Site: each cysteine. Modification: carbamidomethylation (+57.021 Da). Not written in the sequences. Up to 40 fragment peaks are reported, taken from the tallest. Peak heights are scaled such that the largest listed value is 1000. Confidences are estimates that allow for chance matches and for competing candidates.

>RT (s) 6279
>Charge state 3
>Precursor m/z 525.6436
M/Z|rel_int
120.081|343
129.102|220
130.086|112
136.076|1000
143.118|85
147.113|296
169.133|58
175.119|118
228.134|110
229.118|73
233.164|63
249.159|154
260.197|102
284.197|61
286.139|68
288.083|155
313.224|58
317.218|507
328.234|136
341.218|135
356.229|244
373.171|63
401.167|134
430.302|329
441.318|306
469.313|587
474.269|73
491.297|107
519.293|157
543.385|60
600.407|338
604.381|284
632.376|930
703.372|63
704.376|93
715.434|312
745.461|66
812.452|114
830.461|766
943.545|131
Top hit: KGGIIYIDDGLIGLK
Assignment confidence: near certain
Other possibilities: none in contention
Mods: none; Monoisotopic mass: 1573.9079 Da; Matched intensity: 84%; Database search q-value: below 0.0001; Protein's organism: Dicentrarchus labrax; Order taken from the database: K1-I4
Ion assignments:
imm(Y) 136.076
b6 632.376
y8 830.461
b5 469.313
y3 317.218
y6 600.407
y4 430.302
y7 715.434
a5 441.318
y1 147.113
a6 604.381
b4 356.229
y1-H2O 129.102
int DDG 288.083
a4 328.234
int GGII 341.218
int IDDG 401.167
y9 943.545
y8-H2O 812.452
y1-NH3 130.086
int GGI 228.134
y2 260.197
int ID 229.118
int DGL 286.139
b7 745.461
int GII 284.197
y5 543.385

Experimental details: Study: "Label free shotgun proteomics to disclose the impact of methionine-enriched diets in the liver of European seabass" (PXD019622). Sample organism: Dicentrarchus labrax. Sample details: material: liver; time: 85 days of feeding. The proteins had been digested by trypsin. Run on Q Exactive.